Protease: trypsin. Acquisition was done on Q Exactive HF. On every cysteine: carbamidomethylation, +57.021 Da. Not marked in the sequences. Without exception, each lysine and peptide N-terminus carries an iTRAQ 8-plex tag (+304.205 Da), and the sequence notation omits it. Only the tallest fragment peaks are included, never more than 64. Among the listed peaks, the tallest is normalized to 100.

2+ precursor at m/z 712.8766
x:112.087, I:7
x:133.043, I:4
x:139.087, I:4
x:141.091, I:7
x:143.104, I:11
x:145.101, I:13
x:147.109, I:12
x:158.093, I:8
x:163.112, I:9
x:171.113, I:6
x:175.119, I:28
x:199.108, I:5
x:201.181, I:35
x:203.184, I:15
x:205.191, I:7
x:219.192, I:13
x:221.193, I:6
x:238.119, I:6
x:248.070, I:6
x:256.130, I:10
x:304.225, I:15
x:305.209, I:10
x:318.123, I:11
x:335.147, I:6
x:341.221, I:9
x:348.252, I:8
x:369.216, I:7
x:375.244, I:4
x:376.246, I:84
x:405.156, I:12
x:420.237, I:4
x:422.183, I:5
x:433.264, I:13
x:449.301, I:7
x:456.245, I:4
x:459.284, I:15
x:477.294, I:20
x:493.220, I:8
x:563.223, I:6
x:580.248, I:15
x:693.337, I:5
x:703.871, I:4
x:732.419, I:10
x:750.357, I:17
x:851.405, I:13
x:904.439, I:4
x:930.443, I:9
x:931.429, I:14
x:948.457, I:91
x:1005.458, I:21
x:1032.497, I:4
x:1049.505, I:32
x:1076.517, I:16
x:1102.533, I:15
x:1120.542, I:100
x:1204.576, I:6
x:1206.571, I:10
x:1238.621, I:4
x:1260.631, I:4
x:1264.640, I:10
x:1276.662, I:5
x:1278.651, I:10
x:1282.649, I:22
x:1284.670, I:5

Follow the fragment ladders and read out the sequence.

Since the precursor at m/z 712.8766 has charge 2+, its neutral mass is 1423.739 Da.

With water plus a proton (19.018) as the starting point, the y ladder from the C-terminus reads:
y1 175.119: +156.101 = R
y2 335.147: +160.028 = C(+57.02)
y3 422.183: +87.036 = S
y4 493.220: +71.037 = A
y5 580.248: +87.028 = S
y6 693.337: +113.089 = L/I
y7 750.357: +57.020 = G
y8 851.405: +101.048 = T
y9 948.457: +97.052 = P
y10 1049.505: +101.048 = T
The last y ion falls 375.24 short of MH+, which corresponds to A with the terminal +304.21

b series from the N-terminal end, starting value H+ (1.007):
b1 376.246: +375.239 = A with the terminal +304.21
b2 477.294: +101.048 = T
b? 732.419: +255.125 = a gap (residues unknown)

Spectrum assigned to ATPTGISASCR (calc. 1423.740 Da). These steps cannot tell L from I.

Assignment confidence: near certain
Peak labels:
112.087: imm(R-NH3)
133.043: imm(C(cam))
158.093: y1-NH3
171.113: internal GI
175.119: y1
199.108: internal TP
238.119: internal PTG-H2O
248.070: internal SC
256.130: internal PTG
318.123: y2-NH3
335.147: y2
348.252: a1
369.216: internal PTGI
376.246: b1
405.156: y3-NH3
422.183: y3
449.301: a2
456.245: internal PTGIS
459.284: b2-H2O
477.294: b2
493.220: y4
563.223: y5-NH3
580.248: y5
693.337: y6
703.871: parent-H2O^2
732.419: b5
750.357: y7
851.405: y8
930.443: y9-H2O
931.429: y9-NH3
948.457: y9
1049.505: y10